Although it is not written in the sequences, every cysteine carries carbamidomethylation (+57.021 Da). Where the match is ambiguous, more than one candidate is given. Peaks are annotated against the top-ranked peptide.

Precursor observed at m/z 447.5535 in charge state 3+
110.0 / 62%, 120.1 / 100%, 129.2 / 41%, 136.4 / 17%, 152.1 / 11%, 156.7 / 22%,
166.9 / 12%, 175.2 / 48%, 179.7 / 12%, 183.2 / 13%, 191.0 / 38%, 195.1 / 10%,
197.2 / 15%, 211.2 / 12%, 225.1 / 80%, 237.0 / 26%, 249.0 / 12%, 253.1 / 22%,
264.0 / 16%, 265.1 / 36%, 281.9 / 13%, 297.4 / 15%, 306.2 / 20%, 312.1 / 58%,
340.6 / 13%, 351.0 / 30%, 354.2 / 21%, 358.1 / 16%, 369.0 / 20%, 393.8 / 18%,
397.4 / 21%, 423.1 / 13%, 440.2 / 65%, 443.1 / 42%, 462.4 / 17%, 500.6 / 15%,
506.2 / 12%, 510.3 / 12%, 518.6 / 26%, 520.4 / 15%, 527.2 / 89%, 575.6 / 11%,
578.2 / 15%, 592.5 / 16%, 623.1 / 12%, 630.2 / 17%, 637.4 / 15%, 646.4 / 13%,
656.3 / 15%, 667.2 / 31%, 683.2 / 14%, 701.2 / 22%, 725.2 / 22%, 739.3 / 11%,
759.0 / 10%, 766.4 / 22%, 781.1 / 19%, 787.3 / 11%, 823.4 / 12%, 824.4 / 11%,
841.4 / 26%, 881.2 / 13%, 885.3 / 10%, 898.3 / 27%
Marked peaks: y1 +R 175.2, y2 +H 312.1, y2++ 156.7, y3 +Q 440.2, y4 +S 527.2, y7 +SNL 841.4, y8 +G 898.3, y9++ +H 518.6, b3 +AFS 306.2, b4 +H 443.1, b7 +GSN 701.2, b7++ 351.0, y3-NH3 423.1, a2 191.0, H immonium 110.0, F immonium 120.1
Rank 1: AFSHGSNLSQHR - 0.99
PTMs: none
Precursor mass error: +0.4 ppm
Intensity explained: 45%

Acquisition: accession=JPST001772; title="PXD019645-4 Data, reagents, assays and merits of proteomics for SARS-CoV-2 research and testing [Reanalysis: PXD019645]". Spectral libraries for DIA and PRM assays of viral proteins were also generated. Digested with trypsin. The mass spectrometer used for acquisition was Orbitrap Fusion Lumos. Low-resolution MS/MS; allow 0.5 m/z on fragment masses.